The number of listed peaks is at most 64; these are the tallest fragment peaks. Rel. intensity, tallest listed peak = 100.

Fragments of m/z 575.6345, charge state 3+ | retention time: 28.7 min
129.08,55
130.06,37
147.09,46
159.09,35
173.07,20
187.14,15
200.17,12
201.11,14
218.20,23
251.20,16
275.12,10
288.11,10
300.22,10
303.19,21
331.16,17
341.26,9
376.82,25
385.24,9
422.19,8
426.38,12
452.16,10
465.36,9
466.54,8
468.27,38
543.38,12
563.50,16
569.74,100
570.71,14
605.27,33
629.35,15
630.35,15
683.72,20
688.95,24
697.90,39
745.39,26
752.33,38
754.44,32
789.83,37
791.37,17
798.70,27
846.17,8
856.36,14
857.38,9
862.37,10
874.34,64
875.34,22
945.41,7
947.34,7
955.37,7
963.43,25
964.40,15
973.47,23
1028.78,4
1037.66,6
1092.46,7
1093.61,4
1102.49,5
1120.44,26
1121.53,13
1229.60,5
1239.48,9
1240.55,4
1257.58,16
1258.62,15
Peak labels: y1 (147.09); y2 (218.20); y3 (331.16); y4 (468.27); y5 (605.27); y5^2 (303.19); y6 (752.33); y6^2 (376.82); y7^2 (426.38); y14^2 (798.70); b8 (874.34); b9 (973.47); b10 (1120.44); b11 (1257.58); b11^2 (629.35); b12^2 (697.90); b13^2 (754.44); b14^2 (789.83); y1-H2O (129.08); y2-H2O (200.17); y8-NH3 (963.43); b4-H2O (452.16); b8-H2O (856.36); b9-H2O (955.37); b10-H2O (1102.49); b12-H2O^2 (688.95); a2 (173.07); a9 (945.41); a11 (1229.60); b2 or y2-NH3 (201.11); b7 or b13-H2O^2 (745.39); parent-H2O^3 (569.74); b8-H2O isotope (857.38); b8 isotope (875.34); y8-NH3 isotope (964.40); b10 isotope (1121.53); b11 isotope (1258.62)
Peptide: EAIRMGSEVFHHLAK (99%)
Theoretical neutral mass: 1723.8828 Da
Intensity explained: 74%
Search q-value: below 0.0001

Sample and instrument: enzyme=trypsin. The mass spectrometer used was Orbitrap Fusion, with HCD as the fragmentation method. Fragments were measured at unit resolution, so match them within 0.5 m/z.